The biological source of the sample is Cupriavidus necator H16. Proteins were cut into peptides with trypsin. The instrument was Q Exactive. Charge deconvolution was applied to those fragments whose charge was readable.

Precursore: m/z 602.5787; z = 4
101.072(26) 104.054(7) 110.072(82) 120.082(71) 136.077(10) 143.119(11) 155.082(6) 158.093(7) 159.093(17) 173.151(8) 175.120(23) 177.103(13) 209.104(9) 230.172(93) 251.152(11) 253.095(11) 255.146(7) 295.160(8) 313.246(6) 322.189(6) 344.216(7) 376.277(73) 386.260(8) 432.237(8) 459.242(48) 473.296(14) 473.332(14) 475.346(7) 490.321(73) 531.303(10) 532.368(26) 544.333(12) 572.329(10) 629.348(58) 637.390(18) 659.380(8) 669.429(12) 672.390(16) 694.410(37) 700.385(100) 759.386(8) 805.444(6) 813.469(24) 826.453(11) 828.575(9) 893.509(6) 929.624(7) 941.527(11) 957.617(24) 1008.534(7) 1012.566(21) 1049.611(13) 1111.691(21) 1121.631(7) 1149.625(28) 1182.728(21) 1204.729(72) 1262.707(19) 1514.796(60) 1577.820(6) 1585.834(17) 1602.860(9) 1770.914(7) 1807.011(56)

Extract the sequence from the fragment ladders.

At charge 4+, a precursor m/z of 602.5787 gives a neutral mass of 2406.286 Da.

In the y series, reading runs from the C-terminus and begins at water plus a proton (19.018):
y1 376.277: +357.259 = K(+229.16)
y2 490.321: +114.044 = N
y3 637.390: +147.069 = F
y4 694.410: +57.020 = G
y6 893.509: +199.099 = possibly A + Q (order not shown)
y7 1008.534: +115.025 = D
From the final y ion to the whole peptide (MH+): 1398.76 = an unassigned stretch

Beginning at a proton (1.007), read the b ions from the N-terminus:
b1 344.216: +343.209 = N with the terminal +229.16
b2 459.242: +115.026 = D
b3 572.329: +113.087 = L/I
b4 629.348: +57.019 = G
b5 700.385: +71.037 = A
b6 813.469: +113.084 = L/I
b7 941.527: +128.058 = Q
b8 1012.566: +71.039 = A
b9 1149.625: +137.059 = H
b10 1262.707: +113.082 = L/I
b12 1514.796: +252.089 = possibly D + H (order not shown)
b13 1585.834: +71.038 = A
b15 1770.914: +185.080 = possibly A + N, or G + Q (order not shown)
Gap from the last b ion to MH+ - H2O: 618.37 = an unassigned stretch

Across the two ladders, b 1262.707 to the complement of y 1008.534: 137.06 = H
Across the two ladders, b 1585.834 to the complement of y 694.410: 128.06 = Q

[+229.1629]-NDIGAIQAHLHDAQGFNK[+229.1629], calculated mass 2406.281 Da, is the peptide that was matched. The masses do not tell L from I, so that choice is not read from the ladders.

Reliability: high
Fragment ions: b5 at 700.385, tag ion at 230.172, H immonium at 110.072, y1 at 376.277, y2 at 490.321, F immonium at 120.082, b12 at 1514.796, b4 at 629.348, b2 at 459.242, y4 at 694.410, b9 at 1149.625, Q immonium at 101.072, b6 at 813.469, b8 at 1012.566, b10 at 1262.707, y3 at 637.390, b13 at 1585.834, a5 at 672.390, y2-NH3 at 473.296, a3 at 544.333, b7 at 941.527, int(HD) at 253.095, int(HL) at 251.152, b3 at 572.329, int(AH) at 209.104, a9 at 1121.631, y7 at 1008.534, b1 at 344.216, b15 at 1770.914, y12-NH3 at 1577.820, y6 at 893.509, y5-NH3 at 805.444, int(AHL) at 322.189